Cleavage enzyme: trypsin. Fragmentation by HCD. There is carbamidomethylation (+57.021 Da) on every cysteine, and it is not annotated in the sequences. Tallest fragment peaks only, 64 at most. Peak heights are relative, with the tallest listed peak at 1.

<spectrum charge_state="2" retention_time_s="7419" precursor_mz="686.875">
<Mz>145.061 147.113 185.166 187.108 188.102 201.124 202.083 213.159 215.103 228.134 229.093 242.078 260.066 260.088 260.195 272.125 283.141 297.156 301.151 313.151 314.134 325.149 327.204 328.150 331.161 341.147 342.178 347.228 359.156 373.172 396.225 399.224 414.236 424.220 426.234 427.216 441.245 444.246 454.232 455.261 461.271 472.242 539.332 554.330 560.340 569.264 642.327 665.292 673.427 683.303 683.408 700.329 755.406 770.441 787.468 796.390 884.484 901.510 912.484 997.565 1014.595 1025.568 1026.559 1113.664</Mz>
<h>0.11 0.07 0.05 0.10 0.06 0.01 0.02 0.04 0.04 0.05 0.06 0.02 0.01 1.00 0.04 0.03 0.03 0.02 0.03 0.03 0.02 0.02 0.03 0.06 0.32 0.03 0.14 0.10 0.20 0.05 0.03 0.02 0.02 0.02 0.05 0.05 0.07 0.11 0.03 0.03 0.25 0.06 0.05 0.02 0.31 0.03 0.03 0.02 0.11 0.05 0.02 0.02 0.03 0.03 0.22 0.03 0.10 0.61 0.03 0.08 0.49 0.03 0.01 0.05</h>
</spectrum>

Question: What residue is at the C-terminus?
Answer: Residue: lysine (K).

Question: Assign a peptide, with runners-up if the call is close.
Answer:
- SGDVLNNIVNSIK, probability 0.99

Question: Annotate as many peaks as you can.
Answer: 145.06 = b2; 147.11 = y1; 185.17 = int. VL-28; 187.11 = int. DV-28; 201.12 = int. SI; 202.08 = int. NS; 213.16 = int. VL; 215.10 = int. DV; 228.13 = int. LN; 229.09 = int. NN; 242.08 = b3-18; 260.09 = b3; 260.20 = y2; 272.13 = int. GDV; 283.14 = int. VNS-18; 301.15 = int. VNS; 327.20 = int. VLN; 331.16 = a4; 341.15 = b4-18; 342.18 = int. LNN; 347.23 = y3; 359.16 = b4; 414.24 = int. IVNS; 441.25 = int. VLNN; 444.25 = y4-17; 454.23 = b5-18; 455.26 = int. LNNI; 461.27 = y4; 472.24 = b5; 560.34 = y5; 673.43 = y6; 683.30 = b7-17; 700.33 = b7; 770.44 = y7-17; 787.47 = y7; 796.39 = b8-17; 884.48 = y8-17; 901.51 = y8; 912.48 = b9; 997.57 = y9-17; 1014.60 = y9; 1113.66 = y10

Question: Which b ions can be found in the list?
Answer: b2, b3, b4, b5, b7 and b9.